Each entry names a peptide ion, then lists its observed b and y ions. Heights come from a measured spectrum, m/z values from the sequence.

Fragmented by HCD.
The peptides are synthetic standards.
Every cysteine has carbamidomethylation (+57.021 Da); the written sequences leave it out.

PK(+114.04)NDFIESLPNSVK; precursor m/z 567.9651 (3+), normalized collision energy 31
147.1128  4.00 "y1"
246.1812  1.00 "y2"
272.6581  11.00 "y5++"
285.1375  3.00 "b4++"
333.2133  5.00 "y3"
340.1979  4.00 "b2"
358.6718  5.00 "b5++"
415.2138  3.00 "b6++"
447.2562  5.00 "y4"
454.2408  2.00 "b3"
479.7351  3.00 "b7++"
523.2511  2.00 "b8++"
544.3090  100.00 "y5"
567.3137  7.00 "y10++"
569.2678  15.00 "b4"
657.3930  11.00 "y6"
716.3362  99.02 "b5"
744.4250  45.00 "y7"
829.4203  29.00 "b6"
873.4677  50.00 "y8"
958.4629  5.00 "b7"
986.5517  5.00 "y9"
1045.4949  7.00 "b8"

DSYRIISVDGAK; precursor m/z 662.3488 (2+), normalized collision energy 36
147.1128  83.98 "y1"
203.0663  4.00 "b2"
218.1499  28.00 "y2"
275.1714  100.00 "y3"
374.7030  2.00 "b6++"
390.1983  28.00 "y4"
418.2191  4.00 "b7++"
489.2667  6.00 "y5"
522.2307  22.00 "b4"
525.2667  2.00 "b9++"
561.3193  2.00 "y10++"
576.2988  21.00 "y6"
604.8353  30.00 "y11++"
635.3148  17.00 "b5"
689.3828  12.00 "y7"
748.3988  27.00 "b6"
802.4669  11.00 "y8"
835.4308  32.01 "b7"
934.4993  29.00 "b8"
1049.5262  87.99 "b9"
1106.5476  45.00 "b10"
1177.5848  22.00 "b11"

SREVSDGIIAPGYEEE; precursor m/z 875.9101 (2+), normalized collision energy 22
148.0604  2.00 "y1"
277.1030  3.00 "y2"
406.1456  3.00 "y3"
472.2514  2.00 "b4"
559.2834  1.00 "b5"
673.3409  2.00 "b13++"
674.3104  5.00 "b6"
723.2832  91.99 "y6"
737.8622  4.00 "b14++"
794.3203  37.01 "y7"
802.3835  5.00 "b15++"
844.4159  11.00 "b8"
907.4044  6.00 "y8"
957.5000  37.99 "b9"
1028.5371  100.00 "b10"
1345.6747  5.00 "b13"
1474.7173  3.00 "b14"

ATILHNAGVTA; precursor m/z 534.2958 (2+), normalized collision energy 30
173.0921  18.99 "b2"
191.1026  100.00 "y2"
286.1761  2.00 "b3"
389.7140  6.00 "b8++"
439.2481  3.00 "b9++"
489.7720  16.00 "b10++"
536.3191  7.00 "b5"
650.3621  7.00 "b6"
669.3315  3.00 "y7"
721.3992  11.00 "b7"
778.4206  50.00 "b8"
782.4155  4.00 "y8"
877.4890  62.99 "b9"
895.4996  3.00 "y9"
978.5367  2.00 "b10"

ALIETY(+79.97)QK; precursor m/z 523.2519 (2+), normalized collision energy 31
147.1128  8.00 "y1"
185.1284  73.00 "b2"
275.1714  7.00 "y2"
298.2125  10.00 "b3"
427.2551  2.00 "b4"
431.1913  13.00 "y6++"
487.7334  1.00 "y7++"
518.2010  21.00 "y3"
619.2487  89.99 "y4"
748.2913  64.99 "y5"
861.3754  100.00 "y6"
974.4594  2.00 "y7"

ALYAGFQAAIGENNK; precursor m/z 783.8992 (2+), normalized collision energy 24
147.1128  4.00 "y1"
185.1284  21.00 "b2"
261.1557  9.00 "y2"
348.1918  62.01 "b3"
375.1987  18.99 "y3"
419.2289  26.00 "b4"
476.2504  14.00 "b5"
504.2412  10.00 "y4"
546.2776  9.00 "y10++"
561.2627  98.00 "y5"
610.3069  10.00 "y12++"
623.3188  16.00 "b6"
674.3468  46.00 "y6"
691.8386  83.01 "y13++"
745.3839  52.98 "y7"
751.3774  20.00 "b7"
816.4210  64.99 "y8"
822.4145  28.00 "b8"
893.4516  25.00 "b9"
944.4796  54.98 "y9"
1006.5356  18.99 "b10"
1063.5571  3.00 "b11"
1091.5480  29.00 "y10"
1148.5695  100.00 "y11"
1219.6066  58.01 "y12"
1382.6699  10.00 "y13"

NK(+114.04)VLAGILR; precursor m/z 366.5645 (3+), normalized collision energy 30
175.1190  28.00 "y1"
201.1472  2.00 "y3++"
228.6319  4.00 "b3++"
229.6579  2.00 "y4++"
288.2030  35.01 "y2"
357.1881  49.00 "b2"
401.2871  10.00 "y3"
456.2565  37.99 "b3"
458.3085  74.02 "y4"
529.3456  100.00 "y5"
569.3406  7.00 "b4"
642.4297  33.01 "y6"
741.4981  6.00 "y7"

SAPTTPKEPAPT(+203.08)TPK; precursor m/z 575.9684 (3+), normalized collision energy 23
159.0764  33.34 "b2"
373.7002  41.66 "y5++"
455.2375  8.34 "b9++"
457.7451  12.50 "y7++"
490.7560  12.50 "b10++"
634.8403  20.83 "y10++"
683.3723  95.83 "b7"
685.3641  16.67 "y11++"
735.8879  16.67 "y12++"
746.3931  62.51 "y5"
784.4143  100.00 "y13++"
812.4149  8.34 "b8"
914.4829  4.17 "y7"
980.5048  16.67 "b10"

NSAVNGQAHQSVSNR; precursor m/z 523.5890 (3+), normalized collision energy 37
175.1190  18.99 "y1"
202.0822  79.98 "b2"
273.1194  39.99 "b3"
289.1619  4.00 "y2"
372.1878  3.00 "b4"
376.1939  37.01 "y3"
414.2096  50.00 "y7++"
449.7281  22.00 "y8++"
475.2623  18.99 "y4"
513.7574  7.00 "y9++"
542.2681  52.00 "y10++"
547.7523  3.00 "b11++"
562.2944  91.99 "y5"
599.2896  75.98 "y11++"
640.8026  7.00 "b13++"
648.8238  30.00 "y12++"
684.3423  14.00 "y13++"
690.3529  100.00 "y6"
727.8584  4.00 "y14++"
827.4119  89.01 "y7"
898.4490  64.01 "y8"
1026.5076  8.00 "y9"
1083.5291  25.00 "y10"
1197.5719  10.00 "y11"

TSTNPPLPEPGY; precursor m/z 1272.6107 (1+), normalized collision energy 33
189.0870  3.00 "b2"
239.1026  5.00 "y2"
336.1554  100.00 "y3"
404.1776  4.00 "b4"
465.1980  3.00 "y4"
501.2303  4.00 "b5"
562.2507  24.00 "y5"
598.2831  3.00 "b6"
675.3348  5.00 "y6"
711.3672  14.00 "b7"
772.3876  5.00 "y7"
869.4404  91.02 "y8"
937.4625  3.00 "b9"

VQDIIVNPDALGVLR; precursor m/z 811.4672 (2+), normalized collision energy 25
175.1190  3.00 "y1"
228.1343  32.01 "b2"
288.2030  5.00 "y2"
343.1612  56.98 "b3"
387.2714  1.00 "y3"
444.2929  8.00 "y4"
456.2453  54.98 "b4"
557.3770  5.00 "y5"
569.3293  37.99 "b5"
628.4141  9.00 "y6"
668.3978  20.00 "b6"
743.4410  3.00 "y7"
761.9330  3.00 "y14++"
782.4407  13.00 "b7"
840.4938  97.02 "y8"
954.5367  93.02 "y9"
1053.6051  100.00 "y10"
1065.5575  2.00 "b10"
1166.6892  70.02 "y11"
1178.6416  2.00 "b11"
1279.7732  12.00 "y12"
1394.8002  37.99 "y13"

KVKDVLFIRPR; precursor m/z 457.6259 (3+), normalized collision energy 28
175.1190  2.00 "y1"
228.1707  5.00 "b2"
272.1717  2.00 "y2"
344.7163  1.00 "y5++"
401.2583  2.00 "y6++"
450.7925  32.01 "y7++"
471.2926  2.00 "b4"
508.3060  22.00 "y8++"
541.3569  1.00 "y4"
572.3535  100.00 "y9++"
621.8877  70.02 "y10++"
688.4253  1.00 "y5"

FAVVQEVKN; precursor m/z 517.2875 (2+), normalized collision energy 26
133.0608  16.00 "y1"
219.1128  100.00 "b2"
261.1557  28.00 "y2"
309.1663  3.00 "y5++"
318.1812  46.00 "b3"
358.7005  4.00 "y6++"
360.2242  13.00 "y3"
408.2347  10.00 "y7++"
417.2496  8.00 "b4"
443.7533  1.00 "y8++"
489.2667  13.00 "y4"
545.3082  3.00 "b5"
617.3253  40.99 "y5"
674.3508  10.00 "b6"
716.3937  60.99 "y6"
773.4192  8.00 "b7"
815.4622  56.01 "y7"
886.4993  16.00 "y8"